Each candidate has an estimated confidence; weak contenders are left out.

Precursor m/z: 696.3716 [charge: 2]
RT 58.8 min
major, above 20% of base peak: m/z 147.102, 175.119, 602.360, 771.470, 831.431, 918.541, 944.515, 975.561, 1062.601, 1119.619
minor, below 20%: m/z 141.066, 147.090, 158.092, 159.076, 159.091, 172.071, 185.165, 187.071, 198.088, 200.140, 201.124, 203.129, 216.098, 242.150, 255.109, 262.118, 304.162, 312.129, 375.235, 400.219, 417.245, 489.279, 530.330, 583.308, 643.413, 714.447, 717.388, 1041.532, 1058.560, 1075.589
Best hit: GGGTGSGFGALLLER, highly likely, 90%
Formula: C60H98N18O20
Theoretical neutral mass: 1390.7205 Da
Cleavages seen: 12 of 14
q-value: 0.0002
Taxon: Madurella mycetomatis
Precursor neutral mass: 1390.729 Da
Matched peaks:
771.470  y7
975.561  y9
175.119  y1
1119.619  y11
1062.601  y10
918.541  y8
530.330  y4
159.076  int GT
417.245  y3
262.118  int GFG
714.447  y6
643.413  y5
141.066  int GT-H2O
198.088  int GGT-H2O
216.098  int GGT
400.219  y3-NH3
255.109  b4-H2O
304.162  y2
242.150  int GAL
172.071  b3
312.129  b5-H2O
158.092  y1-NH3

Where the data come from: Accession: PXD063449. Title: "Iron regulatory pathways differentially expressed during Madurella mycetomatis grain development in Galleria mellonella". The analysed material came from Madurella mycetomatis. Peptides were generated by digestion with trypsin. Mass spectrometer Q Exactive, fragmentation HCD.